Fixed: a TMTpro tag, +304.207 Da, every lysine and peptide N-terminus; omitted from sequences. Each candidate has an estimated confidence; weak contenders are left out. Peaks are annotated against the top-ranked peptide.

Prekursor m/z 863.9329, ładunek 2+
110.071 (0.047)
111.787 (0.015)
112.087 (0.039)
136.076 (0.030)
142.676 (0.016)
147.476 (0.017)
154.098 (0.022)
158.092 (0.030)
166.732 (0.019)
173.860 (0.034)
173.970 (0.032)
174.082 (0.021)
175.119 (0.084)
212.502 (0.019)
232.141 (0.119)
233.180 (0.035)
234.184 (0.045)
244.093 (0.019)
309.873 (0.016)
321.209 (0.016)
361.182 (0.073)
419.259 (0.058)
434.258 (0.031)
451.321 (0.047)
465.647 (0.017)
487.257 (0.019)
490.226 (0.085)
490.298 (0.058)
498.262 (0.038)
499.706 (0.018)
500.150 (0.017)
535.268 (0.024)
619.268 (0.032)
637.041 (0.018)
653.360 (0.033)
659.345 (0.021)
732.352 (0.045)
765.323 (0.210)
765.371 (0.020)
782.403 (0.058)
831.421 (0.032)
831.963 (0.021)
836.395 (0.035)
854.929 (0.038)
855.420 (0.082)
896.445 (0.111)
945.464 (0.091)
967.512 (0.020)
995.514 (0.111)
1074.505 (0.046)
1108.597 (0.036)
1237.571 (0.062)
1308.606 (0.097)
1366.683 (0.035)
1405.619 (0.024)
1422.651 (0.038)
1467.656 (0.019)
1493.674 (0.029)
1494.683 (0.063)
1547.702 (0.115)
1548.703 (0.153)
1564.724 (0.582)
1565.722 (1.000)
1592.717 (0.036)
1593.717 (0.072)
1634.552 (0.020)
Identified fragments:
- 112.087: Imm-R-17
- 136.076: Imm-Y
- 158.092: y1-17
- 175.119: y1
- 232.141: y2
- 361.182: y3
- 419.259: b1
- 490.226: y4
- 490.298: b2
- 619.268: y5
- 653.360: b3
- 732.352: y6
- 765.371: b4-17
- 782.403: b4
- 831.421: y7
- 854.929: precursor-18^2
- 855.420: precursor-17^2
- 896.445: b5
- 945.464: y8
- 967.512: a6
- 995.514: b6
- 1074.505: y9
- 1108.597: b7
- 1237.571: y10
- 1308.606: y11
- 1366.683: b9
Peptide call: NAYENVLEEEGR 0.99
Modifications: only the fixed ones; Formula: C67[13C]7H116N18[15N]2O27; Calculated mass: 1725.8494 Da; Precursor error: +1.0 ppm; Explained intensity: 33%; Bonds covered: 11 of 11; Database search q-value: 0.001; Protein's organism: Mus musculus

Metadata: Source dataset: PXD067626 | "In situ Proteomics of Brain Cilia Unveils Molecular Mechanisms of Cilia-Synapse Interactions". Sample source (organism): Mus musculus. Sample conditions: extract: streptavidin-enriched biotinylated proteins; fraction: fraction 2. Proteolytic enzyme: trypsin. The peptide ions were fragmented by HCD.